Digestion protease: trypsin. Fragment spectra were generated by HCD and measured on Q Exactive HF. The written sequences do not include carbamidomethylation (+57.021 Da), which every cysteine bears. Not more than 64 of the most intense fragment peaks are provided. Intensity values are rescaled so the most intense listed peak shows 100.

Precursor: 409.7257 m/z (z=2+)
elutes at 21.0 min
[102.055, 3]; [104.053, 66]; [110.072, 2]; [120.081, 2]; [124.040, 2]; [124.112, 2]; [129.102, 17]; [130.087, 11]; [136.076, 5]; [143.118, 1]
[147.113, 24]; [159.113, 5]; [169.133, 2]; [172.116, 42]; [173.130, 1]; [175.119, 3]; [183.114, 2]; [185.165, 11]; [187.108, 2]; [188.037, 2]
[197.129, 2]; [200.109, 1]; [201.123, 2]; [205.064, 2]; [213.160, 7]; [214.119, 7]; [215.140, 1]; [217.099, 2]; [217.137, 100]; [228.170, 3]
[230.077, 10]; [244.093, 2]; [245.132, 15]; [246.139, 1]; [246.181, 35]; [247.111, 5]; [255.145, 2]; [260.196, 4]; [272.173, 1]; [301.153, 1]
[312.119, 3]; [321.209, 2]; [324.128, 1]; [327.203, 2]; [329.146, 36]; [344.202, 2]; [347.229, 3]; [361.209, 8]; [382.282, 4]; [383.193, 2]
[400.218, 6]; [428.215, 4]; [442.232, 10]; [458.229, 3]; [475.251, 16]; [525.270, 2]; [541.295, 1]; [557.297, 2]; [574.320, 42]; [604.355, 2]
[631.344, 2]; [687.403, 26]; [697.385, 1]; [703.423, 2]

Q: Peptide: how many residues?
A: Residues: 7.

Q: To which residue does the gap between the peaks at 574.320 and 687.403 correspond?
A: Taking the difference yields 113.083, in agreement with leucine or isoleucine (L/I), residue mass 113.084.

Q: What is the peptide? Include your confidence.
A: MLVNDVK (prob. 99%)

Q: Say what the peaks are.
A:
104.053: Imm-M
129.102: y1-H2O
130.087: y1-NH3
147.113: y1
185.165: LV-CO internal
213.160: LV internal
214.119: VN internal
217.137: a2
228.170: y2-H2O
230.077: ND internal
245.132: b2
246.181: y2
327.203: LVN internal
329.146: VND internal
344.202: b3
361.209: y3
428.215: VNDV internal
442.232: LVND internal
458.229: y4-NH3
475.251: y4
557.297: y5-NH3
574.320: y5
687.403: y6

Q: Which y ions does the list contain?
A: y1, y2, y3, y4, y5 and y6.

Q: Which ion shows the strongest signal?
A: The signal at m/z 217.137 corresponds to a2, namely the first 2 residues (ML), charge 1+, minus CO.

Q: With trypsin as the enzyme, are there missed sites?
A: It has none.

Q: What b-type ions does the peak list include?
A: b2 and b3.